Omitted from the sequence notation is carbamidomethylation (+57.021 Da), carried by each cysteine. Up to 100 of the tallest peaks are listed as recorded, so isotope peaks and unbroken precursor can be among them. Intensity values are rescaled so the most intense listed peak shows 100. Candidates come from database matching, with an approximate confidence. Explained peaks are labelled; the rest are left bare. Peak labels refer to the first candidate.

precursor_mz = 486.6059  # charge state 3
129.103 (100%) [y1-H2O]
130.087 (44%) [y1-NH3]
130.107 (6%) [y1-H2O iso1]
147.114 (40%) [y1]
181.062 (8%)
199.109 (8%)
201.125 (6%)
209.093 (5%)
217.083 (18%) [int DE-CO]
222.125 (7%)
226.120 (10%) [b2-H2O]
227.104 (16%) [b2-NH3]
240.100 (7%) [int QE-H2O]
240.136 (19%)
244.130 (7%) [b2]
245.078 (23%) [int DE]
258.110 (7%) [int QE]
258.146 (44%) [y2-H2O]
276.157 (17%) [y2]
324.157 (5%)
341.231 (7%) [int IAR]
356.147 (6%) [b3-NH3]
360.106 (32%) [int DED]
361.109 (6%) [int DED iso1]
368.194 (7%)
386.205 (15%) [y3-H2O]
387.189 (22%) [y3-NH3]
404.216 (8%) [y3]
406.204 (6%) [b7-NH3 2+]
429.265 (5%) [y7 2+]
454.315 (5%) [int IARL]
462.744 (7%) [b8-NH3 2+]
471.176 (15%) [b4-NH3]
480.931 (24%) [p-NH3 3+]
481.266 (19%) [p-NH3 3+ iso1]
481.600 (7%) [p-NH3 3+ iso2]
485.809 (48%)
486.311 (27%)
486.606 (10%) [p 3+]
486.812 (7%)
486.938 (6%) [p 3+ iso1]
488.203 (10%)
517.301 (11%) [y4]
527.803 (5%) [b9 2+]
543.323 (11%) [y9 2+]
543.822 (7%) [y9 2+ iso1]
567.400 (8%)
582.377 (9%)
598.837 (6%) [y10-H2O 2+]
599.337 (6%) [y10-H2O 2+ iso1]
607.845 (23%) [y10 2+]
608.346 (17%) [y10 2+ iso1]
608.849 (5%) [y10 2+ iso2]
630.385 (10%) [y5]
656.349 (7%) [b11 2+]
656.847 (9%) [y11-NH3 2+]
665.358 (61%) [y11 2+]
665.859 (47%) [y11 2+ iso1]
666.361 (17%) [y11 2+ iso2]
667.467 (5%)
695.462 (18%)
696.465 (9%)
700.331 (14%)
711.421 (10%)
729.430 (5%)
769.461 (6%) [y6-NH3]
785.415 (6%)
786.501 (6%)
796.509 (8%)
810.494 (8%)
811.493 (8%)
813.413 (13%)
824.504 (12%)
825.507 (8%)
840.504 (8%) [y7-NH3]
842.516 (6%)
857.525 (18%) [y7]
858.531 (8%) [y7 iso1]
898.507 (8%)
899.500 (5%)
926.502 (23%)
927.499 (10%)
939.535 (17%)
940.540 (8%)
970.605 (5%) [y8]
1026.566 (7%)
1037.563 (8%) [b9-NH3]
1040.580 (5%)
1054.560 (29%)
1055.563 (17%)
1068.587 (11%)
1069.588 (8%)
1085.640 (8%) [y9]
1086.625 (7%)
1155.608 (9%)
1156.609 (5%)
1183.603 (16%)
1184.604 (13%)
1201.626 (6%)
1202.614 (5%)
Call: KDEDIARLLQEK 0.99
Modified residues: none
Elemental formula: C62H108N18O22
Calculated monoisotopic mass: 1456.7886 Da
Precursor mass error: +5.0 ppm
Bonds covered: 10 of 11
Protein: Coiled-coil domain-containing protein 50 (CCDC50, Q8IVM0)
Protein positions: 108-119
Measured neutral mass: 1456.796 Da

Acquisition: Taxon: Homo sapiens. Peptides were produced with trypsin as the protease. Fragmentation technique: HCD.